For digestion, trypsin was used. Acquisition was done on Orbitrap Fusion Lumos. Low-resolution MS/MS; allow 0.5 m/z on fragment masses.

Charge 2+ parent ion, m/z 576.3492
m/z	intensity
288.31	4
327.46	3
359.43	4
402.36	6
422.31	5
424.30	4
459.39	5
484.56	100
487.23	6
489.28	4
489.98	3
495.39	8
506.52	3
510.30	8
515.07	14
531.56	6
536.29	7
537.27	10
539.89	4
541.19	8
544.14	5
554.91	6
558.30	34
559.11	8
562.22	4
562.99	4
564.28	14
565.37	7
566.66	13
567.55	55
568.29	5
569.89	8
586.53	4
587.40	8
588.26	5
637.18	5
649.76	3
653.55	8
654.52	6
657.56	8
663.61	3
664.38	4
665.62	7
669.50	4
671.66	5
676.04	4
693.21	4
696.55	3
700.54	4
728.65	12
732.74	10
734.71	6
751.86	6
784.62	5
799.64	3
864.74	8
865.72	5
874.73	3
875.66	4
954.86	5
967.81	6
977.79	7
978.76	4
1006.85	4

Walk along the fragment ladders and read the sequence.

Precursor: m/z 576.3492; charge: 2+; neutral mass: 1150.684 Da.

y series from the C-terminal end, starting value H2O + H+ (19.018):
y2 288.31: +269.29 = perhaps L/I + R (order unknown)
y3 359.43: +71.12 = A
y5 586.53: +227.10 = perhaps A + R, or K/Q + V, or L/I + N (order unknown)
y6 657.56: +71.03 = A
y7 728.65: +71.09 = A
y8 799.64: +70.99 = A
y10 967.81: +168.17 = perhaps A + P (order unknown)
What remains between the final y ion and the whole peptide (MH+)? 183.88 = perhaps A + L/I, or P + S (order unknown)

b ladder (N-terminus first), start = proton (1.007):
b? 495.39: +494.38 = a gap, left open
b? 566.66: +71.27 = A
b? 665.62: +98.96 = V
b? 864.74: +199.12 = perhaps A + K/Q (order unknown)
b? 977.79: +113.05 = L/I
Whole peptide (MH+, less water) minus the last b ion: 155.89 = R

From b 665.62, y 359.43 and the neutral mass: 127.65 = K/Q

Result: [183.88][168.17]AAAV(K/Q)ALR, incomplete where a mass is shown. I and L are not distinguished.

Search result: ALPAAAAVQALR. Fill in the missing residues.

183.88 = AL (calculated 184.121)
168.17 = PA (calculated 168.090)
Calculated mass 1150.682 Da; observed 1150.684 Da.

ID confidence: 99%
Peak identities:
288.31  y2
359.43  y3
484.56  y10^2
495.39  b6
566.66  b7
567.55  p-H2O^2
586.53  y5
657.56  y6
665.62  b8
728.65  y7
799.64  y8
864.74  b10
865.72  b10 13C
967.81  y10
977.79  b11
978.76  b11 13C